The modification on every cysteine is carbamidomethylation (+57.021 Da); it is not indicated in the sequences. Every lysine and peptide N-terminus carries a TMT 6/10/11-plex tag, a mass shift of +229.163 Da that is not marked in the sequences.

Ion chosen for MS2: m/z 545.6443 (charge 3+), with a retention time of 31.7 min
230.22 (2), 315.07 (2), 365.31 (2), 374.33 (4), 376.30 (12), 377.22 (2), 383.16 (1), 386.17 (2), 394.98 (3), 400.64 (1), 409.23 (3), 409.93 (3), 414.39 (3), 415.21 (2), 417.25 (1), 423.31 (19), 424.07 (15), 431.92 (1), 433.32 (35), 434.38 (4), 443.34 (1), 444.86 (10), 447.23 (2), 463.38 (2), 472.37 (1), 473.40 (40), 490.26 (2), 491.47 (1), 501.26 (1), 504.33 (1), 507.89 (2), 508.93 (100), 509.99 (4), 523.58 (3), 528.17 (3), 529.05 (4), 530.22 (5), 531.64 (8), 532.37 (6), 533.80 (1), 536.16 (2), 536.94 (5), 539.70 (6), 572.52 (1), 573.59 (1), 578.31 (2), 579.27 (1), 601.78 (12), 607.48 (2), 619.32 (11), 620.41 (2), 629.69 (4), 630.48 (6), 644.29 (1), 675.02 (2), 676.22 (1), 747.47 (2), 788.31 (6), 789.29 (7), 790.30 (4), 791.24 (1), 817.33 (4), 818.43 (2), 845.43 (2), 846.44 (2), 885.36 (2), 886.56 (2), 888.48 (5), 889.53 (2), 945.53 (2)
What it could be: {"YVDPLAGAADGK": "99%"}
Mods: only the fixed ones
Elemental formula: C68[13C]8H121N15[15N]2O22
Error: +1.8 ppm
Share of listed intensity explained: 60%
Source protein: Ankyrin repeat domain-containing protein 26 (ANKRD26, Q9UPS8)
Observed mass: 1633.911 Da
What each peak is: 374.33 (y6++), 376.30 (y1+), 377.22 (y1+ 13C), 409.93 (y7++), 433.32 (y2+), 434.38 (y2+ 13C), 444.86 (b6++), 473.40 (b7++), 508.93 (b8++), 601.78 (b10++), 619.32 (y4+), 620.41 (y4+ 13C), 630.48 (b11++), 888.48 (b6+), 889.53 (b6+ 13C), 945.53 (b7+)

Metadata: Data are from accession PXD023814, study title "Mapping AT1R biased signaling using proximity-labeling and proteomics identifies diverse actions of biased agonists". The sample material stems from Homo sapiens. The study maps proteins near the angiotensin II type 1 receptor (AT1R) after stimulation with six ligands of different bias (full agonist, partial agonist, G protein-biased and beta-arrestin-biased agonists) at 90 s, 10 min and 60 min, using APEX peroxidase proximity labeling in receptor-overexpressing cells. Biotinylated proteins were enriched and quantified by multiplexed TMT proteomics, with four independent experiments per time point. Sample conditions: material: cells (streptavidin-enriched proximity-labeled proteins); genotype: doxycycline-inducible AT1R-APEX overexpression; extract: biotin-streptavidin enrichment; method: TMT multiplexed labeling, Orbitrap. Protein cleavage by trypsin. These are CID spectra. Low-resolution MS/MS; allow 0.5 m/z on fragment masses.